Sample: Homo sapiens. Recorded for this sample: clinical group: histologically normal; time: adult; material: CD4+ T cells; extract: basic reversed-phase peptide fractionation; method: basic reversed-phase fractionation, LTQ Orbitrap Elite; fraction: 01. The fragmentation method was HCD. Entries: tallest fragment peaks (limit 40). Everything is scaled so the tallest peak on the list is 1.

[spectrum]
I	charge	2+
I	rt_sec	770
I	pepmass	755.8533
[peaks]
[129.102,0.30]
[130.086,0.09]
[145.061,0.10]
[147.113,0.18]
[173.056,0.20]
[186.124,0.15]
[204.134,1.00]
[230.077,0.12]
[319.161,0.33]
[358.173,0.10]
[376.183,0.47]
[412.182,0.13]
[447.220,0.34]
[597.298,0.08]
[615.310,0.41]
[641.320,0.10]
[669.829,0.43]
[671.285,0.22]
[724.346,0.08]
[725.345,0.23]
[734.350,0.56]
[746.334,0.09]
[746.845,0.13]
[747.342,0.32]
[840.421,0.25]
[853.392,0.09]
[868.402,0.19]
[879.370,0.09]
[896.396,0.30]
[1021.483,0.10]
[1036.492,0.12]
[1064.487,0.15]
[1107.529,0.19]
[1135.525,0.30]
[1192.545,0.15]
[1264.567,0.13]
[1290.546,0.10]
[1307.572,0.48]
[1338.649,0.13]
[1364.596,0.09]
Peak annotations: 147.113 [y1 +K]; 204.134 [y2 +G]; 319.161 [y3 +D]; 376.183 [y4 +G]; 447.220 [y5 +A]; 615.310 [y7 +PA]; 840.421 [y10 +PGA]; 641.320 [y16++]; 1338.649 [y17 +G]; 669.829 [y17++]; 173.056 [b1 +(carb)-E]; 230.077 [b2 +G]; 671.285 [b8]; 896.396 [b11 +PGA]; 1064.487 [b13 +PA]; 1135.525 [b14 +A]; 1192.545 [b15 +G]; 1307.572 [b16 +D]; 1364.596 [b17 +G]; 129.102 [y1-H2O]; 130.086 [y1-NH3]; 186.124 [y2-H2O]; 358.173 [y4-H2O]; 597.298 [y7-H2O]; 879.370 [b11-NH3]; 1290.546 [b16-NH3]; 145.061 [a1]; 868.402 [a11]; 1036.492 [a13]; 1107.529 [a14]; 746.845 [parent-H2O++]; 747.342 [parent-NH3++]; 412.182 [int(PAAGD)]
Interpretation: (carb)-EGGGGGGRPGAPAAGDGK
Match confidence: confident
Elemental formula: C59H95N23O24
Theoretical neutral mass: 1509.6920 Da
Precursor mass error: +0.0 ppm
Explained intensity: 86%
Bonds covered: 9 of 17
Order not fixed by the main ion series: G3-R8, P9-A11, P12-A13